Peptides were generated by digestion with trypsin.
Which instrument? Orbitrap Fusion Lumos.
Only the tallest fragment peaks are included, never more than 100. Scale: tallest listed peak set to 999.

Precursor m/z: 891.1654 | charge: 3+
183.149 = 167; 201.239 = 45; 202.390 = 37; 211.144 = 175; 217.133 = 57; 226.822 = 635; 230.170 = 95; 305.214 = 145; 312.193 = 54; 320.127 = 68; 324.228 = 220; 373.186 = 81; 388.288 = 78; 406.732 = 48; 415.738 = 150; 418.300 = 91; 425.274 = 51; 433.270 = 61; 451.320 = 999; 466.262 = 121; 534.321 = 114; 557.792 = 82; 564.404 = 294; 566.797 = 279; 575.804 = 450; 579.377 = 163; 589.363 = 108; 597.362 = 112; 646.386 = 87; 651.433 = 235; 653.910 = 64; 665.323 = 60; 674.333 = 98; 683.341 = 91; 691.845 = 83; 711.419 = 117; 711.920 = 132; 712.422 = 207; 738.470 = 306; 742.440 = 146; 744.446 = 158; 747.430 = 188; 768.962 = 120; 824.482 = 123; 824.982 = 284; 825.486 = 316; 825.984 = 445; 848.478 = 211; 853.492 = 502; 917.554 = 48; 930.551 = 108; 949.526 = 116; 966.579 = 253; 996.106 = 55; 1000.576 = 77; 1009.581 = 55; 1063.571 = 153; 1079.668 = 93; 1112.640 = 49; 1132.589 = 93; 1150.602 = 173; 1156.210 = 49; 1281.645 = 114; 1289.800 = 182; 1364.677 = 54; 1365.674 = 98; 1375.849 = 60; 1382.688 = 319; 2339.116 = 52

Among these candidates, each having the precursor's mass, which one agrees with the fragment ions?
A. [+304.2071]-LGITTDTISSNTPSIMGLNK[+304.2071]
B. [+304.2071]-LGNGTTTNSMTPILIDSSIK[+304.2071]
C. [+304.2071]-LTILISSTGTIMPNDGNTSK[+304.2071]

Answer B: [+304.2071]-LGNGTTTNSMTPILIDSSIK[+304.2071].

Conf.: firm, 99%
Peak assignments: int(PI-CO) (183.149) | int(PI) (211.144) | tag ion (305.214) | int(TPI) (312.193) | int(SMT) (320.127) | int(PIL) (324.228) | b1 (418.300) | int(TPIL) (425.274) | y1 (451.320) | y2 (564.404) | b3 (589.363) | b4 (646.386) | y3 (651.433) | y4 (738.470) | b5 (747.430) | b6 (848.478) | y5 (853.492) | b7 (949.526) | y6 (966.579) | b8 (1063.571) | y7 (1079.668) | b9-H2O (1132.589) | b9 (1150.602) | b10 (1281.645) | y9 (1289.800) | b11-H2O (1364.677) | b11-NH3 (1365.674) | b11 (1382.688)